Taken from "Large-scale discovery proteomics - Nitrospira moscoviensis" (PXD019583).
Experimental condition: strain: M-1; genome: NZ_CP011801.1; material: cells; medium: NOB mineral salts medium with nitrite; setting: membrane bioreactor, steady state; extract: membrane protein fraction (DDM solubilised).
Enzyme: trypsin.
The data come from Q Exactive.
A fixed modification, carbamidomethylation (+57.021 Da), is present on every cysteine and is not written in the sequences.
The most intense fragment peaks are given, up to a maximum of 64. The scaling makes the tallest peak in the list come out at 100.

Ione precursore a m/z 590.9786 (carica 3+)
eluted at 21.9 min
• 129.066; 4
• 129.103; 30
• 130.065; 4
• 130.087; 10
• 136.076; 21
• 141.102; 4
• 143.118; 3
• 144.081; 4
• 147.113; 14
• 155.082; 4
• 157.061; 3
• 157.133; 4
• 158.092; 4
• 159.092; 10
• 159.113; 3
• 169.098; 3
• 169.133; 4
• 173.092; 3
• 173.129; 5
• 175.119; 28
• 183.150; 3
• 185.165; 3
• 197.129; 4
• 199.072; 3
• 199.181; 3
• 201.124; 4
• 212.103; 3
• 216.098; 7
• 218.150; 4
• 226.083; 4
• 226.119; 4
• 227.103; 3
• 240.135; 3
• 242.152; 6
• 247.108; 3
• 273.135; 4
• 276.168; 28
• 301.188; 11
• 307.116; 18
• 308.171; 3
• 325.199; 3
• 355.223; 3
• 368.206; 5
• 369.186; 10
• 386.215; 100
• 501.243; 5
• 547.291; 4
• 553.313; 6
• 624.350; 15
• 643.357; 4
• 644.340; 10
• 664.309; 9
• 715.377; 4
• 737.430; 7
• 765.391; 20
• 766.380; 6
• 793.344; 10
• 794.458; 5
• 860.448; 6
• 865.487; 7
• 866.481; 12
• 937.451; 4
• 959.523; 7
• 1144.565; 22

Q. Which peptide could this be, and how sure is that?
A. AGIPARVEAIEYDPNR
Confidence in the match: 0.99

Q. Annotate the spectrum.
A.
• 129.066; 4 b2
• 129.103; 30 none
• 130.065; 4 none
• 130.087; 10 none
• 136.076; 21 Y immonium
• 141.102; 4 PA-28 internal
• 143.118; 3 none
• 144.081; 4 none
• 147.113; 14 none
• 155.082; 4 none
• 157.061; 3 none
• 157.133; 4 none
• 158.092; 4 y1-17
• 159.092; 10 none
• 159.113; 3 none
• 169.098; 3 PA internal
• 169.133; 4 none
• 173.092; 3 none
• 173.129; 5 none
• 175.119; 28 y1
• 183.150; 3 none
• 185.165; 3 none
• 197.129; 4 none
• 199.072; 3 none
• 199.181; 3 none
• 201.124; 4 none
• 212.103; 3 PN internal
• 216.098; 7 none
• 218.150; 4 none
• 226.083; 4 none
• 226.119; 4 none
• 227.103; 3 none
• 240.135; 3 none
• 242.152; 6 b3
• 247.108; 3 none
• 273.135; 4 none
• 276.168; 28 none
• 301.188; 11 none
• 307.116; 18 none
• 308.171; 3 none
• 325.199; 3 PAR internal
• 355.223; 3 none
• 368.206; 5 y3-18
• 369.186; 10 y3-17
• 386.215; 100 y3
• 501.243; 5 y4
• 547.291; 4 none
• 553.313; 6 PARVE internal
• 624.350; 15 PARVEA internal
• 643.357; 4 none
• 644.340; 10 none
• 664.309; 9 y5
• 715.377; 4 none
• 737.430; 7 none
• 765.391; 20 y13(2+)
• 766.380; 6 none
• 793.344; 10 y6
• 794.458; 5 b8
• 860.448; 6 none
• 865.487; 7 b9
• 866.481; 12 none
• 937.451; 4 none
• 959.523; 7 none
• 1144.565; 22 none

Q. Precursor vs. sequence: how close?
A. The calculated m/z comes out at 590.9760, for an error of +4.5 ppm.

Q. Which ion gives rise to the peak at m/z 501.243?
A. That's y4 at m/z 501.243, in other words the last 4 residues (DPNR), charge 1+.

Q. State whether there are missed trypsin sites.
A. 1, namely after R6.

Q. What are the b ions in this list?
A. b2, b3, b8 and b9.